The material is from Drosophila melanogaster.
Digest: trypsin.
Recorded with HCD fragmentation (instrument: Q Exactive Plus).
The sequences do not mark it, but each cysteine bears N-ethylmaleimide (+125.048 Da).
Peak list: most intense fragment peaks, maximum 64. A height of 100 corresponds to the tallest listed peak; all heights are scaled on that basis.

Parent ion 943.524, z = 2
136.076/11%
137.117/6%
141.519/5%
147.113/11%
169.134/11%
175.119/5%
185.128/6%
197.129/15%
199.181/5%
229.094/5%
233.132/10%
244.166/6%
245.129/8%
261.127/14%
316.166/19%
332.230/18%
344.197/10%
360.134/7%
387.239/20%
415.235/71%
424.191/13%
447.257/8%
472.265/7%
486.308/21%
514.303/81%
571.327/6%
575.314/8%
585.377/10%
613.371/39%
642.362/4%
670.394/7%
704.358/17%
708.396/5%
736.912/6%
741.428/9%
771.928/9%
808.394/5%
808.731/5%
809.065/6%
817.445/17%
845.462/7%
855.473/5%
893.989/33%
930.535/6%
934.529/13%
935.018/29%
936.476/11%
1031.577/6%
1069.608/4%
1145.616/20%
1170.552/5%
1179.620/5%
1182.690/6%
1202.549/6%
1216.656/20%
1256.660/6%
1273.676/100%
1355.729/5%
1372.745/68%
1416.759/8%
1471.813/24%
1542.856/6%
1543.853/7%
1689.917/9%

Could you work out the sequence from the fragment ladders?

At charge 2+, a precursor m/z of 943.524 gives a neutral mass of 1885.033 Da.

y ladder, starting at 19.018 for water plus a proton, read from the C-terminus:
y1 147.113: +128.095 = K
y3 332.230: +185.117 = perhaps G + K (order unknown)
y4 447.257: +115.027 = D
y5 575.314: +128.057 = Q
y6 704.358: +129.044 = E
y7 817.445: +113.087 = L/I
y8 930.535: +113.090 = L/I
y9 1031.577: +101.042 = T
y10 1145.616: +114.039 = N
y11 1216.656: +71.040 = A
y12 1273.676: +57.020 = G
y13 1372.745: +99.069 = V
y14 1471.813: +99.068 = V
y15 1542.856: +71.043 = A
y16 1689.917: +147.061 = F
Remainder from the last y ion to MH+: 196.12 = perhaps P + V (order unknown)

For the b series, read from the N-terminus and start from a proton (1.007):
b2 197.129: +196.122 = perhaps P + V (order unknown)
b3 344.197: +147.068 = F
b4 415.235: +71.038 = A
b5 514.303: +99.068 = V
b6 613.371: +99.068 = V
b7 670.394: +57.023 = G
b8 741.428: +71.034 = A
b9 855.473: +114.045 = N
b11 1069.608: +214.135 = perhaps L/I + T (order unknown)
b12 1182.690: +113.082 = L/I

These singly charged ions give only part of the sequence: {196.122}FAVVGANTLLEQD{185.117}K. L stands for leucine or isoleucine, which have the same mass.

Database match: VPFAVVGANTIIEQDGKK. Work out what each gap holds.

VP weighs 196.121, for the gap of 196.122.
GK weighs 185.116, for the gap of 185.117.
Whole peptide: calculated 1885.031 Da, measured 1885.033.

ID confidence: 99%
Peak identities: y1 at 147.113, a2 at 169.134, b2 at 197.129, internal-PF at 245.129, internal-PFA at 316.166, y3 at 332.230, b3 at 344.197, a4 at 387.239, b4 at 415.235, y4 at 447.257, a5 at 486.308, b5 at 514.303, internal-PFAVVG at 571.327, y5 at 575.314, a6 at 585.377, b6 at 613.371, b7 at 670.394, y6 at 704.358, b8 at 741.428, y15^2+ at 771.928, y7 at 817.445, y16^2+ at 845.462, b9 at 855.473, y17^2+ at 893.989, y8 at 930.535, prec-NH3^2+ at 935.018, y9 at 1031.577, b11 at 1069.608, y10 at 1145.616, b12 at 1182.690, y11 at 1216.656, y12-NH3 at 1256.660, y12 at 1273.676, y13-NH3 at 1355.729, y13 at 1372.745, y14 at 1471.813, y15 at 1542.856, y15 13C at 1543.853, y16 at 1689.917